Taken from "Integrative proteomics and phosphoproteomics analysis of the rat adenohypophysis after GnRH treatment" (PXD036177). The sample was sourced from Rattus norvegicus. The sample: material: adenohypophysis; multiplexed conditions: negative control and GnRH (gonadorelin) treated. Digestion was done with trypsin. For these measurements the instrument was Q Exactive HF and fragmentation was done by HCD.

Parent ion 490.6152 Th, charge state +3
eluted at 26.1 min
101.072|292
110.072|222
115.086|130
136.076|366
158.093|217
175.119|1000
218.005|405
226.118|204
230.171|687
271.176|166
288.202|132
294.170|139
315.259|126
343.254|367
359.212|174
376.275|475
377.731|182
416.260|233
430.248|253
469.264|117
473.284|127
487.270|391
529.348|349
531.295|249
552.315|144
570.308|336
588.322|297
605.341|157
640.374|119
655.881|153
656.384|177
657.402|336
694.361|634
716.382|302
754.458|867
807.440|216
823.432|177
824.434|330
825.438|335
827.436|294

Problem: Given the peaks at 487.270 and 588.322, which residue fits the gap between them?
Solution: Between the peaks lies a gap of 101.052, matching threonine (T), for which the residue mass is 101.048.

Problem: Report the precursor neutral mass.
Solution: Neutral mass = 3 × (m/z − 1.00728) = 1468.824 Da.

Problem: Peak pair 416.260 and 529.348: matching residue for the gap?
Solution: The gap amounts to 113.088; the matching residue is leucine or isoleucine (L/I) at residue mass 113.084.

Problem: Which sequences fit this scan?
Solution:
* [TMT6plex]-EAGTQPQLQIR (confidence 0.99)

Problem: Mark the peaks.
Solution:
101.072  imm Q
158.093  y(1)-NH3
175.119  y(1)
226.118  internal-QP
230.171  intact tag
271.176  y(2)-NH3
288.202  y(2)
359.212  b(1)
377.731  y(6)++
416.260  y(3)
430.248  b(2)
469.264  b(3)-H2O
487.270  b(3)
529.348  y(4)
570.308  b(4)-H2O
588.322  b(4)
640.374  y(5)-NH3
657.402  y(5)
716.382  b(5)
754.458  y(6)

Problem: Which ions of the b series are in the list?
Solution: b1, b2, b3, b4 and b5.

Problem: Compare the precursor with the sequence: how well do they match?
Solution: The calculated value is m/z 490.6140, and the resulting error is +2.5 ppm.

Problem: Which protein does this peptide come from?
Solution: Hypoxia up-regulated protein 1 (Hyou1, Q63617), residues 252 to 262.

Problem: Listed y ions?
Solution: y1, y2, y3, y4, y5 and y6.